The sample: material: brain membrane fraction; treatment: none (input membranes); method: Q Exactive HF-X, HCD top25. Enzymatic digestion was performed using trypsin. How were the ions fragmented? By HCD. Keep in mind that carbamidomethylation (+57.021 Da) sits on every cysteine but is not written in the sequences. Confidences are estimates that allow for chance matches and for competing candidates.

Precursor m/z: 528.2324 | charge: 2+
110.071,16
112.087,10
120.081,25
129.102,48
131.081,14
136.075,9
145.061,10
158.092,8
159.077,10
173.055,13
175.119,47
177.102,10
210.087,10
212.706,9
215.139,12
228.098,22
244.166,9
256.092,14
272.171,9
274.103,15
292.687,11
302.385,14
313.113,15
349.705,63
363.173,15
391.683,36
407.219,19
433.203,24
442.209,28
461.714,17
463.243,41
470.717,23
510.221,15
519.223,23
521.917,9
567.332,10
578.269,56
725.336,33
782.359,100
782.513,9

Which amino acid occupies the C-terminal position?
That is arginine (R).

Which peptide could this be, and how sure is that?
DGTGFDCKR
Posterior probability: 99%

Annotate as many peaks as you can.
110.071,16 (none)
112.087,10 (immonium R-17)
120.081,25 (immonium F)
129.102,48 (none)
131.081,14 (internal GT-28)
136.075,9 (none)
145.061,10 (a2)
158.092,8 (y1-17)
159.077,10 (internal GT)
173.055,13 (b2)
175.119,47 (y1)
177.102,10 (none)
210.087,10 (none)
212.706,9 (none)
215.139,12 (none)
228.098,22 (none)
244.166,9 (none)
256.092,14 (b3-18)
272.171,9 (none)
274.103,15 (b3)
292.687,11 (none)
302.385,14 (none)
313.113,15 (b4-18)
349.705,63 (none)
363.173,15 (y5^2)
391.683,36 (y6^2)
407.219,19 (none)
433.203,24 (y7-18^2)
442.209,28 (y7^2)
461.714,17 (y8-18^2)
463.243,41 (y3)
470.717,23 (y8^2)
510.221,15 (none)
519.223,23 (p-18^2)
521.917,9 (none)
567.332,10 (none)
578.269,56 (y4)
725.336,33 (y5)
782.359,100 (y6)
782.513,9 (none)